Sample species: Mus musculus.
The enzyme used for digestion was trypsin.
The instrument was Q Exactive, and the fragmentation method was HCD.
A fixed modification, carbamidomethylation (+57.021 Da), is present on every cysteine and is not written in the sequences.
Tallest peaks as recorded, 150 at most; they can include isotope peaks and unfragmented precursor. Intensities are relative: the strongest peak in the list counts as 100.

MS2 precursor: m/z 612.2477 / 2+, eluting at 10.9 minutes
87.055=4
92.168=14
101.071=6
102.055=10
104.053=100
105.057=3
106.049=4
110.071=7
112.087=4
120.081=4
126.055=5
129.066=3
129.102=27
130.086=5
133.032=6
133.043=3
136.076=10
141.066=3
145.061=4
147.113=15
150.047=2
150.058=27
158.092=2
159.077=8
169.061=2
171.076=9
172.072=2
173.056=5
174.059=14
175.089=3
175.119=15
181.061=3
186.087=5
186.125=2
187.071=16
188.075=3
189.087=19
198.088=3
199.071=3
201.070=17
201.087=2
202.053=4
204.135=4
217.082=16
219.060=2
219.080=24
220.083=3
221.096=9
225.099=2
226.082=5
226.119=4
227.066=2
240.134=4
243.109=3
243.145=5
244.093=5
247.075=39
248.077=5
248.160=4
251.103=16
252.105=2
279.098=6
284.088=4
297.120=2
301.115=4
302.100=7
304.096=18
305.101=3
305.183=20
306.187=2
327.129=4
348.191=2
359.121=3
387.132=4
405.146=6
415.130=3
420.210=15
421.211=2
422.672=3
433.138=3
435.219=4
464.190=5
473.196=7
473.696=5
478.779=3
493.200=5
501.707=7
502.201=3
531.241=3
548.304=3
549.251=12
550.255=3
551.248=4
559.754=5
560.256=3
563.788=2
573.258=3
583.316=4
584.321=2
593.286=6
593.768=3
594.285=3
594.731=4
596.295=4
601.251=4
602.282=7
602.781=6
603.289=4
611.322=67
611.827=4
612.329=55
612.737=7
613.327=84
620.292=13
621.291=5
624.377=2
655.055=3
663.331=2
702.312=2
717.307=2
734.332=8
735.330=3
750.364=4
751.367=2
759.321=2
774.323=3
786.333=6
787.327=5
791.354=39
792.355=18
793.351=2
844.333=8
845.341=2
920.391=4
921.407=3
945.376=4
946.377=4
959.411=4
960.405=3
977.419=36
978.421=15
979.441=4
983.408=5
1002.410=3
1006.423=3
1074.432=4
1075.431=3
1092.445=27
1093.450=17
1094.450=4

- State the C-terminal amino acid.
  Lysine, K.

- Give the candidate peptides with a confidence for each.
  MDGEGNAEDGTK, 99%

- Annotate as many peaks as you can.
  immonium M at 104.053 | b2 at 247.075 | y8 at 791.354 | y10 at 977.419 | y11 at 1092.445 | y1-H2O at 129.102 | a2 at 219.080 | y3 at 305.183 | y8 iso1 at 792.355 | b3 at 304.096 | y11 iso1 at 1093.450 | int. GE at 187.071 | y1 at 147.113 | y10 iso1 at 978.421 | y4 at 420.210 | y6 at 620.292 | y5 at 549.251 | immonium E at 102.055 | y7 at 734.332 | int. GT at 159.077 | y6-H2O at 602.282 | int. DGE at 302.100 | a4 at 405.146 | int. GEG at 244.093 | y6 iso1 at 621.291 | y1-NH3 at 130.086 | int. GEG-H2O at 226.082 | int. DG at 173.056 | int. NA at 186.087 | b2 iso1 at 248.077 | int. EGN at 301.115 | y11-H2O at 1074.432 | int. DGE-H2O at 284.088 | immonium N at 87.055 | y2 at 248.160 | y11 iso2 at 1094.450 | y9 at 920.391 | y10-H2O at 959.411 | int. DG-CO at 145.061 | y6-H2O iso1 at 603.289 | y7 iso1 at 735.330 | int. DGEG at 359.121 | y8-NH3 at 774.323 | b4 at 433.138 | y5 iso1 at 550.255 | immonium M iso1 at 105.057 | b3 iso1 at 305.101 | int. GNA at 243.109 | b4-H2O at 415.130 | y11-H2O iso1 at 1075.431 | int. GT-H2O at 141.066 | a2 iso1 at 220.083 | int. GE iso1 at 188.075 | y5-H2O at 531.241 | y8 iso2 at 793.351 | int. GN at 172.072 | y4 iso1 at 421.211 | int. GE-H2O at 169.061 | int. NA-CO at 158.092 | int. AE at 201.087 | y7-NH3 at 717.307 | y3 iso1 at 306.187

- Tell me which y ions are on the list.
  y1, y2, y3, y4, y5, y6, y7, y8, y9, y10 and y11.